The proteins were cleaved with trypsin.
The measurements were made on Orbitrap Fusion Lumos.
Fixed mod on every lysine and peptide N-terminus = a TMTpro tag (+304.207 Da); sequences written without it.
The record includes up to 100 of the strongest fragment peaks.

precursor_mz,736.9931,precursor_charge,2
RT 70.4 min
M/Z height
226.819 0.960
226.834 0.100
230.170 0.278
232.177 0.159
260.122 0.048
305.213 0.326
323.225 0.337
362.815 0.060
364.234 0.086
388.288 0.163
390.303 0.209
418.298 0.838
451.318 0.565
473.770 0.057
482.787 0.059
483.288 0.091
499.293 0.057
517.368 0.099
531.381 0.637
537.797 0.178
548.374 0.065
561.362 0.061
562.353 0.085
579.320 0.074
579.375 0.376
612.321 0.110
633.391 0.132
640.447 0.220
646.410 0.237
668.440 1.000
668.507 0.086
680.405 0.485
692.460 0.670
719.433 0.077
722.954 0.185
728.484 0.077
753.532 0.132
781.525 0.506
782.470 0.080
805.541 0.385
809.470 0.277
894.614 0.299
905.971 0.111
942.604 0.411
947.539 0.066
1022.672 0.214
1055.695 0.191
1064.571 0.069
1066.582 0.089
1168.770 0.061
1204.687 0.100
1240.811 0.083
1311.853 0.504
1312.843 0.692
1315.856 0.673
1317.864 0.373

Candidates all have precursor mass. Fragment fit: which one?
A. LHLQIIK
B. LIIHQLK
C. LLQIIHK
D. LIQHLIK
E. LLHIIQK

Final answer: E, LLHIIQK.

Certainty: very strong
Annotation: 305.213 (whole tag), 364.234 (internal LHI), 390.303 (a1), 418.298 (b1), 451.318 (y1), 531.381 (b2), 561.362 (y2-H2O), 562.353 (y2-NH3), 579.375 (y2), 640.447 (a3), 668.440 (b3), 692.460 (y3), 728.484 (prec-NH3++), 753.532 (a4), 781.525 (b4), 805.541 (y4), 894.614 (b5), 942.604 (y5), 1022.672 (b6), 1055.695 (y6)